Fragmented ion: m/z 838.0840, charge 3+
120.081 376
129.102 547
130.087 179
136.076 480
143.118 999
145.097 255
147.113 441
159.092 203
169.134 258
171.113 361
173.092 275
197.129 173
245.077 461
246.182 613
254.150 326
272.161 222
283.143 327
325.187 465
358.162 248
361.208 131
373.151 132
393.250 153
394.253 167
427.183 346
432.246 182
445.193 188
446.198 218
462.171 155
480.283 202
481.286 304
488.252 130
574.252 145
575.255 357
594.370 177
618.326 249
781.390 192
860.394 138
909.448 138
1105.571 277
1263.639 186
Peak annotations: y1 147.113 | y2 246.182 | y3 361.208 | y4 432.246 | y5 618.326 | y6 781.390 | y7 909.448 | y9 1105.571 | y11 1263.639 | b2 171.113 | b3 272.161 | y1-H2O 129.102 | y1-NH3 130.087 | b3-H2O 254.150 | b4-H2O 325.187 | a2 143.118 | int TA-CO 145.097 | int PV-CO 169.134 | int TA 173.092 | int PV 197.129 | int ED 245.077 | int WAD 373.151 | int PVQY 488.252 | imm(Y) 136.076 | imm(W) 159.092
Potential peptides:
1. GITAEDSYGNKISAPVQYWADVK	99%
Mods: none | Molecular formula: C113H170N28O37 | Precursor mass error: +0.8 ppm | Intensity explained: 69% | Bonds covered: 11 of 22 | Taxon: Treponema denticola | Measured neutral mass: 2511.230 Da

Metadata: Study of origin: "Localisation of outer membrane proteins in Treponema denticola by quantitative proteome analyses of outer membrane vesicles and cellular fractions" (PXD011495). Sample organism: Treponema denticola ATCC 35405. Recorded for this sample: strain: ATCC 35405. The proteins had been digested by trypsin. Instrument: Q Exactive, HCD.